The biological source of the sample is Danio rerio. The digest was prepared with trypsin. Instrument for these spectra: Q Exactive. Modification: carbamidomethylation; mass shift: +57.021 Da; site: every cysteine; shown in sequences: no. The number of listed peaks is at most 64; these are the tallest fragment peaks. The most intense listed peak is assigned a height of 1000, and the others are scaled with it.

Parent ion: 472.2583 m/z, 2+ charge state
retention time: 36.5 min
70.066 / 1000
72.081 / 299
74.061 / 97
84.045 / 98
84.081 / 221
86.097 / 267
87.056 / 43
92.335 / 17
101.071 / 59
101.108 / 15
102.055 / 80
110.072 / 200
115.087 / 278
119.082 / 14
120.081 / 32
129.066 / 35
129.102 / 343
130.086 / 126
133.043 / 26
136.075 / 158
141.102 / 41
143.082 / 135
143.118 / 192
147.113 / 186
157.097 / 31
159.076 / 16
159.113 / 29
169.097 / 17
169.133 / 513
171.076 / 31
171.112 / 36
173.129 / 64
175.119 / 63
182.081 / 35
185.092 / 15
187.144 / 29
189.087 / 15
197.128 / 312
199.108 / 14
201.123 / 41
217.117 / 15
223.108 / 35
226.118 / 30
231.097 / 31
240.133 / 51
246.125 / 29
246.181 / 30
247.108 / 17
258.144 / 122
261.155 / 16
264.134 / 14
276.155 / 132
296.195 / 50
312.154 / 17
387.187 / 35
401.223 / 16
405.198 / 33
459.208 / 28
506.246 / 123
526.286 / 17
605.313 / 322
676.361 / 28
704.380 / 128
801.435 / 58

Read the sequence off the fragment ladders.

The neutral mass is 942.502 Da for the 2+ precursor at m/z 472.2583.

Starting from water plus a proton (19.018), the y series reads from the C-terminus:
y1 147.113: +128.095 = K
y2 276.155: +129.042 = E
y3 405.198: +129.043 = E
y4 506.246: +101.048 = T
y5 605.313: +99.067 = V
y6 704.380: +99.067 = V
y7 801.435: +97.055 = P
How far from the last y ion to MH+? 142.07 = perhaps A + A

In the b series, reading runs from the N-terminus and begins at a proton (1.007):
b2 143.082: +142.075 = perhaps A + A
b3 240.133: +97.051 = P

What the steps support is [gap 142.075]PVVTEEK; they leave the rest open.

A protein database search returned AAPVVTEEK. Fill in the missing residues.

142.075 Da is AA, whose residues add up to 142.074.
Peptide mass: 942.502 Da (calculated).

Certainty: 0.99
Identified fragments:
70.066	immonium P
72.081	immonium V
74.061	immonium T
84.045	immonium E-18
84.081	immonium K-17
101.108	immonium K
102.055	immonium E
115.087	a(2)
129.102	y(1)-18
130.086	y(1)-17
141.102	AP-28 internal
143.082	b(2)
147.113	y(1)
169.097	AP internal
169.133	PV-28 internal
173.129	VT-28 internal
197.128	PV internal
201.123	VT internal
231.097	TE internal
240.133	b(3)
258.144	y(2)-18
276.155	y(2)
296.195	PVV internal
387.187	y(3)-18
401.223	y(7)^2
405.198	y(3)
459.208	VTEE internal
506.246	y(4)
526.286	PVVTE internal
605.313	y(5)
704.380	y(6)
801.435	y(7)